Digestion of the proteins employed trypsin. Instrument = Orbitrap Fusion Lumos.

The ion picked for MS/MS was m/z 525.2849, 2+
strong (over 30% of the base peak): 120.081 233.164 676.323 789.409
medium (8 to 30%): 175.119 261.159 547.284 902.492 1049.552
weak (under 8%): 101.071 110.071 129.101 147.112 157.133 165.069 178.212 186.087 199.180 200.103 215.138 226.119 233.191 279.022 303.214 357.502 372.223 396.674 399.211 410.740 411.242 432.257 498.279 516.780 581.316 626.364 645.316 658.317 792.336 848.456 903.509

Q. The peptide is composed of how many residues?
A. Its length is 8 residues.

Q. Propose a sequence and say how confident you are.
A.
- FLLEDEKR: 99%

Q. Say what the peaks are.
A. 120.081 F immonium, 175.119 y1, 233.164 a2, 261.159 b2, 303.214 y2, 432.257 y3, 547.284 y4, 658.317 y5-H2O, 676.323 y5, 789.409 y6, 902.492 y7